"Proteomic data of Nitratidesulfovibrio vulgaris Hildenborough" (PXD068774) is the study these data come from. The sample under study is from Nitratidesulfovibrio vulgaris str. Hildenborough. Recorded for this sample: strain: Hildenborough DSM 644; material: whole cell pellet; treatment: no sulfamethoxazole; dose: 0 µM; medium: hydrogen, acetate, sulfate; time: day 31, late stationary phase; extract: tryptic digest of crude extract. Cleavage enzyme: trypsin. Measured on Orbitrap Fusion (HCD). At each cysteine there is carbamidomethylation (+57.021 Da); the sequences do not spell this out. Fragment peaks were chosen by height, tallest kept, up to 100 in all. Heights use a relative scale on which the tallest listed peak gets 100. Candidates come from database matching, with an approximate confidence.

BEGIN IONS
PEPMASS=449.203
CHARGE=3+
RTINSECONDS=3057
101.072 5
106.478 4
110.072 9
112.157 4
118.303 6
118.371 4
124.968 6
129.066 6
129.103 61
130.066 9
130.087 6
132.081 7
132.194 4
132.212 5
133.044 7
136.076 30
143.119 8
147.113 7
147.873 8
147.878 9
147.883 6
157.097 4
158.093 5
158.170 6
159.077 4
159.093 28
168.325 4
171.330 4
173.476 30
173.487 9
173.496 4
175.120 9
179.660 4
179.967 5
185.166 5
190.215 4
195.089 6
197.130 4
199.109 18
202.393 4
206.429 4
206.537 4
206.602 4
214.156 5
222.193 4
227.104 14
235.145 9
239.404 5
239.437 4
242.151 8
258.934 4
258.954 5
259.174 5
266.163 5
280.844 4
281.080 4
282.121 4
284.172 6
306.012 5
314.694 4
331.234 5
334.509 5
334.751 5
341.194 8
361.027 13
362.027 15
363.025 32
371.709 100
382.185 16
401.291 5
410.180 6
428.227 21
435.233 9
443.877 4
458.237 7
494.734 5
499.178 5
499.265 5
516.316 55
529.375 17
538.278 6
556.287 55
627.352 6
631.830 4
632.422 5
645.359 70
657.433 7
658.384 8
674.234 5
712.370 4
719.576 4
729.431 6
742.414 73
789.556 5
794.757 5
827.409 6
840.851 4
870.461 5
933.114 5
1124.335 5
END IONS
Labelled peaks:
y1	147.113
y2	284.172
y3	341.194
y4	428.227
y5	499.265
y6	556.287
y8	712.370
y9	827.409
y1-H2O	129.103
y1-NH3	130.087
y2-H2O	266.163
y6-H2O	538.278
Imm-H	110.072
Imm-C(cam)	133.044
Imm-W	159.093
Call: WTCADGVGASGHK (90%)
Modified residues: only the fixed ones | Molecular formula: C56H84N18O19S | Monoisotopic mass: 1344.5881 Da | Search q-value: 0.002 | Measured neutral mass: 1344.587 Da | Specificity: one end was not made by the enzyme | Stretches of unproven order: W1-A4, G6-V7